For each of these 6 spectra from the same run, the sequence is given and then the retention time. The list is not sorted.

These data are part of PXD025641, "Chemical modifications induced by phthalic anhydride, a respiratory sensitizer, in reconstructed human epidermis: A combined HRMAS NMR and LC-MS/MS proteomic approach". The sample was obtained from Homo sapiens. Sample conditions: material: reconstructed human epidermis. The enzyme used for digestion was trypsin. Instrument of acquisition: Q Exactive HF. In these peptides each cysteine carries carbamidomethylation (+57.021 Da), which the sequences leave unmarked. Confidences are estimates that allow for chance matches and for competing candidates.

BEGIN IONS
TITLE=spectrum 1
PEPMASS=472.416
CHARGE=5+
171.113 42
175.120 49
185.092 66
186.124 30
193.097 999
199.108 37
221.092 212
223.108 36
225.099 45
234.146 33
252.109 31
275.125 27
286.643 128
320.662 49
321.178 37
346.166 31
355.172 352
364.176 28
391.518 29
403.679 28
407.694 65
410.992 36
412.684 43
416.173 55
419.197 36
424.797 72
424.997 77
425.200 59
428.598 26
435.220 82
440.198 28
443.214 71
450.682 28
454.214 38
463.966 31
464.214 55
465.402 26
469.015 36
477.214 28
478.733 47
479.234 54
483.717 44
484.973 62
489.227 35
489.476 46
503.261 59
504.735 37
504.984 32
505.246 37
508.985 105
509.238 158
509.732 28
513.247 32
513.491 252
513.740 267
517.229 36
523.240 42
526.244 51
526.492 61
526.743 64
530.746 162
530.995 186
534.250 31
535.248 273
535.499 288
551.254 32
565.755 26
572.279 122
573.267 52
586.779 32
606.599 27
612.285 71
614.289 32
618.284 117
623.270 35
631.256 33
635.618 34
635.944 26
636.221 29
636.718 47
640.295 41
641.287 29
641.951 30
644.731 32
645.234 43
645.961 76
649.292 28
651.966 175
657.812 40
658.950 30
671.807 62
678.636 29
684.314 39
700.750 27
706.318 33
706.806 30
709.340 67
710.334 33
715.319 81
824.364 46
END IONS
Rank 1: GYSPTHREEEYGKN(+0.98)HHNSSK, probability 98%
Peaks accounted for: 234.146 y2; 321.178 y3; 435.220 y4; 572.279 y5; 286.643 y5^2; 709.340 y6; 355.172 y6^2; 824.364 y7; 412.684 y7^2; 505.246 y9^2; 586.779 y10^2; 391.518 y10^3; 618.284 y15^3; 651.966 y16^3; 684.314 y17^3; 410.992 y17^5; 221.092 b2; 641.951 b16^3; 346.166 y6-H2O^2; 403.679 y7-H2O^2; 706.806 y12-H2O^2; 193.097 a2; 469.015 prec-NH3^5; 464.214 int YGKN(+0.98)
Recorded at 17.9 min

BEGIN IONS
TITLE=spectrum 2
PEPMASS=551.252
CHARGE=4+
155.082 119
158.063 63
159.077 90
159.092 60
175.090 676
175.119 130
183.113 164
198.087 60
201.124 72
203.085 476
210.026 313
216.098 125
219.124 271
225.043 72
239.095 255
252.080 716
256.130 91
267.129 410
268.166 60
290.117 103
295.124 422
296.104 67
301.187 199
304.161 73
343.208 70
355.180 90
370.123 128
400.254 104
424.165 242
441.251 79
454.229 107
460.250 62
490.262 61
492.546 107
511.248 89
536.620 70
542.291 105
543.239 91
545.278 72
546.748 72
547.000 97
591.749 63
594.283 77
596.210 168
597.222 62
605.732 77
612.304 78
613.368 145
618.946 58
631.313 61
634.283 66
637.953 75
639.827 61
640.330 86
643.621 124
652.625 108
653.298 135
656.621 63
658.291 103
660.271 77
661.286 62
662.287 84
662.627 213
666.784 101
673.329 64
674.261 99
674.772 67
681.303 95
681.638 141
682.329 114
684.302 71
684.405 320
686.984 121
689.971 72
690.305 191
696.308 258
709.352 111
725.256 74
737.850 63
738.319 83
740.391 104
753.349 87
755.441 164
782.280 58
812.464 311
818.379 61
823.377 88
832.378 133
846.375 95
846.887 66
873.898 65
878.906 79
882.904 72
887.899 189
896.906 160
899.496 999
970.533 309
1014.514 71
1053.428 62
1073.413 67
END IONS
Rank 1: (+26.02)-MHEGDEGPGHHHKPGLGEGTP, probability 90%
Peaks accounted for: 158.063 b1; 295.124 b2; 424.165 b3; 596.210 b5; 725.256 b6; 782.280 b7; 1073.413 b10; 605.732 b11^2; 674.261 b12^2; 738.319 b13^2; 492.546 b13^3; 643.621 b18^3; 662.627 b19^3; 696.308 b20^3; 256.130 y3-H2O; 612.304 y7-H2O; 709.352 y8-H2O; 267.129 a2; 546.748 prec-H2O^4; 547.000 prec-NH3^4; 268.166 int PGL; 454.229 int PGLGE; 511.248 int PGLGEG
Recorded at 43.2 min

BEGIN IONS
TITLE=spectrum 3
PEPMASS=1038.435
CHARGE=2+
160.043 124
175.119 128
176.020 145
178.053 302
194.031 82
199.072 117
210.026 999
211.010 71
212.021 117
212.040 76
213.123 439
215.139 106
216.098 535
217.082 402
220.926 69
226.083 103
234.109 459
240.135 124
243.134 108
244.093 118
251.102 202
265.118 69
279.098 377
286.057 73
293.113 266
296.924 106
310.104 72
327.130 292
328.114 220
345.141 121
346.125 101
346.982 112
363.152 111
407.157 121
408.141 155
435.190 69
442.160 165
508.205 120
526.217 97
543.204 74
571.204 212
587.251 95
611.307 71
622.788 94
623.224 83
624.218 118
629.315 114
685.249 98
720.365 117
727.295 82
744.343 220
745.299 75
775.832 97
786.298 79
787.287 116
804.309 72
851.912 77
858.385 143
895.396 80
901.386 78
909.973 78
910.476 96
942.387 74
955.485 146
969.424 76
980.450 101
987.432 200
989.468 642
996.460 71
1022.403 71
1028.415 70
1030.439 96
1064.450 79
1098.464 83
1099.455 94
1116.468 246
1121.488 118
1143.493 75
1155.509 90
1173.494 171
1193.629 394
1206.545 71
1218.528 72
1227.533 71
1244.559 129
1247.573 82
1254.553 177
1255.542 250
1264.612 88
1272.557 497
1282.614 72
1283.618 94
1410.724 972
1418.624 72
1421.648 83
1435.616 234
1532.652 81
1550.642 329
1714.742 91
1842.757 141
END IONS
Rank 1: LEEKEDNEEGVYDYENT, probability 99%
Peaks accounted for: 234.109 y2; 363.152 y3; 526.217 y4; 804.309 y6; 243.134 b2; 629.315 b5; 744.343 b6; 858.385 b7; 987.432 b8; 1116.468 b9; 1173.494 b10; 587.251 b10^2; 1272.557 b11; 1435.616 b12; 1550.642 b13; 775.832 b13^2; 1842.757 b15; 216.098 y2-H2O; 217.082 y2-NH3; 345.141 y3-H2O; 346.125 y3-NH3; 508.205 y4-H2O; 623.224 y5-H2O; 624.218 y5-NH3; 786.298 y6-H2O; 787.287 y6-NH3; 942.387 y8-H2O; 611.307 b5-H2O; 969.424 b8-H2O; 1098.464 b9-H2O; 1099.455 b9-NH3; 1254.553 b11-H2O; 1255.542 b11-NH3; 1532.652 b13-H2O; 215.139 a2; 1244.559 a11; 407.157 int YEN; 408.141 int DYE; 435.190 int GVYD; 442.160 int YDY; 571.204 int YDYE
Recorded at 77.5 min

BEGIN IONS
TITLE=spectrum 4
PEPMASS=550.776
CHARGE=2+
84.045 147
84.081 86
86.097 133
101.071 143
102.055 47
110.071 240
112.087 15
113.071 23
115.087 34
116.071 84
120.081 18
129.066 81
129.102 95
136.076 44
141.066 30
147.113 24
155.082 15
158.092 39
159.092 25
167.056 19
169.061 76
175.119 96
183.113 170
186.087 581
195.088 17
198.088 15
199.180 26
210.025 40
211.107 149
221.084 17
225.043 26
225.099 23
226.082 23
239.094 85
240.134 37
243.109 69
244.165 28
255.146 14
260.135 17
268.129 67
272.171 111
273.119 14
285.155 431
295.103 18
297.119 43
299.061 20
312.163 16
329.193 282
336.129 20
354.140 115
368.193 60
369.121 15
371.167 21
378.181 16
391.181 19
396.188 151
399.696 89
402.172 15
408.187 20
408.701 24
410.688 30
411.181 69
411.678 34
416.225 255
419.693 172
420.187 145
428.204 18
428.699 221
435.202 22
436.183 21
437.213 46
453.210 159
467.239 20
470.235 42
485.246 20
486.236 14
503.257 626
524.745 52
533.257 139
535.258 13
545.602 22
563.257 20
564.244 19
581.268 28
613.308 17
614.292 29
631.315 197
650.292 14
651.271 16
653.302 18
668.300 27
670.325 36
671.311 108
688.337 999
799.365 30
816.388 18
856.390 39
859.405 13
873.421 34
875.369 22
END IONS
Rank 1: QVGQGQSSGPR, probability 99%
Peaks accounted for: 175.119 y1; 272.171 y2; 329.193 y3; 416.225 y4; 503.257 y5; 631.315 y6; 688.337 y7; 816.388 y8; 408.701 y8^2; 873.421 y9; 437.213 y9^2; 285.155 b3; 470.235 b5; 158.092 y1-NH3; 255.146 y2-NH3; 312.163 y3-NH3; 485.246 y5-H2O; 613.308 y6-H2O; 614.292 y6-NH3; 670.325 y7-H2O; 671.311 y7-NH3; 799.365 y8-NH3; 399.696 y8-H2O^2; 856.390 y9-NH3; 428.204 y9-H2O^2; 428.699 y9-NH3^2; 211.107 b2-NH3; 268.129 b3-NH3; 396.188 b4-NH3; 453.210 b5-NH3; 581.268 b6-NH3; 668.300 b7-NH3; 101.071 a1; 155.082 int GP; 186.087 int GQ; 243.109 int GQG; 273.119 int GQS; 371.167 int GQGQ; 84.045 immonium Q-NH3; 112.087 immonium R-NH3
Recorded at 38.1 min

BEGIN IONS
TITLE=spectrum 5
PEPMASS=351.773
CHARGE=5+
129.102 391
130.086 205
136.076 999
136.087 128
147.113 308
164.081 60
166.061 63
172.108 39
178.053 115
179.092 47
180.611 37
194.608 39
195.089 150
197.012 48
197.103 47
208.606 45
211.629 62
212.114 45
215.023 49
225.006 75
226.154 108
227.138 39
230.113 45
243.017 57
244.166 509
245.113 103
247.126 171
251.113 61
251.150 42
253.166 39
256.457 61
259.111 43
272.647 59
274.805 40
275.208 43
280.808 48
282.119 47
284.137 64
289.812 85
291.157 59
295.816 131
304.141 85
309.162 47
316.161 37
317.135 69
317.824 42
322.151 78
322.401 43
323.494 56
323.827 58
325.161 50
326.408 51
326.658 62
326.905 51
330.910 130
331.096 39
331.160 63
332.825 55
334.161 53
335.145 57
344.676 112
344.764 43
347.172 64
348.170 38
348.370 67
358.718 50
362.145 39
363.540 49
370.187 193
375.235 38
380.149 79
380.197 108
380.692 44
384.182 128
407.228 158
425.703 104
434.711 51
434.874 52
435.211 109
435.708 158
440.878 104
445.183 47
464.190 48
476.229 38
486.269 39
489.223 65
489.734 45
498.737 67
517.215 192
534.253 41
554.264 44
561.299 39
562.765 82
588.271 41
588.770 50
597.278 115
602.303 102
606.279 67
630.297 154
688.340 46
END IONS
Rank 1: (+26.02)-HSEHIHTQAGSHYPK, probability 85% / none of these, probability 15%
Peaks accounted for: 147.113 y1; 244.166 y2; 407.228 y3; 272.647 y4^2; 316.161 y5^2; 688.340 y6; 344.676 y6^2; 164.081 b1; 251.113 b2; 517.215 b4; 259.111 b4^2; 630.297 b5; 384.182 b6^2; 256.457 b6^3; 434.711 b7^2; 498.737 b8^2; 332.825 b8^3; 534.253 b9^2; 562.765 b10^2; 606.279 b11^2; 129.102 y1-H2O; 130.086 y1-NH3; 226.154 y2-H2O; 227.138 y2-NH3; 435.211 y8-H2O^2; 435.708 y8-NH3^2; 554.264 y10-H2O^2; 362.145 b3-H2O; 425.703 b7-H2O^2; 489.734 b8-H2O^2; 597.278 b11-H2O^2; 136.087 a1; 489.223 a4; 602.303 a5; 348.170 prec-H2O^5; 348.370 prec-NH3^5; 230.113 int TQ; 251.150 int HI; 282.119 int GSH; 445.183 int GSHY; 136.076 immonium Y
Recorded at 23.6 min

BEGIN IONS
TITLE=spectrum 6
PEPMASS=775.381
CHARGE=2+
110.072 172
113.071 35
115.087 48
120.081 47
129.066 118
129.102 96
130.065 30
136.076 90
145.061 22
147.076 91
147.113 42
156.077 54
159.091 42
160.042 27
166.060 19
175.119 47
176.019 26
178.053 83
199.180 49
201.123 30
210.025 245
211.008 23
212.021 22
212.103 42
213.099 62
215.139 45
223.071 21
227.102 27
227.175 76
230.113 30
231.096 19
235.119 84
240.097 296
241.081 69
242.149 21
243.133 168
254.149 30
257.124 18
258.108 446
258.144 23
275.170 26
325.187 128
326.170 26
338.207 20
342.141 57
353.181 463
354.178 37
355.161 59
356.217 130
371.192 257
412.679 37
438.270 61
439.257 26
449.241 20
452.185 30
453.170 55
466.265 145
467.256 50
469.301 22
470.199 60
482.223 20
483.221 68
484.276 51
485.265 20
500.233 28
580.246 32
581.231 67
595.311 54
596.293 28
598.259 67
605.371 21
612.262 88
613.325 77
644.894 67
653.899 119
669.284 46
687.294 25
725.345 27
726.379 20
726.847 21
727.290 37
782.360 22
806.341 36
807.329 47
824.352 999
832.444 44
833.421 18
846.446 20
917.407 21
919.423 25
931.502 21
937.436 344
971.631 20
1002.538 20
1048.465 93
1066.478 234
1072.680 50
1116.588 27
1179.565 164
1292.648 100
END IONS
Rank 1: EQLLELPEQQEGH, probability 99%
Peaks accounted for: 156.077 y1; 213.099 y2; 342.141 y3; 470.199 y4; 598.259 y5; 824.352 y7; 412.679 y7^2; 937.436 y8; 1066.478 y9; 1179.565 y10; 1292.648 y11; 258.108 b2; 371.192 b3; 484.276 b4; 613.325 b5; 452.185 y4-H2O; 453.170 y4-NH3; 580.246 y5-H2O; 581.231 y5-NH3; 806.341 y7-H2O; 807.329 y7-NH3; 919.423 y8-H2O; 1048.465 y9-H2O; 240.097 b2-H2O; 241.081 b2-NH3; 353.181 b3-H2O; 466.265 b4-H2O; 595.311 b5-H2O; 596.293 b5-NH3; 230.113 a2; 199.180 int LL-CO; 215.139 int LE-CO; 227.102 int PE; 227.175 int LL; 242.149 int QL; 243.133 int LE; 257.124 int QQ; 338.207 int LLE-H2O; 355.161 int PEQ; 356.217 int LLE; 469.301 int LLEL; 483.221 int PEQQ; 612.262 int PEQQE; 669.284 int PEQQEG; 110.072 immonium H
Recorded at 97.9 min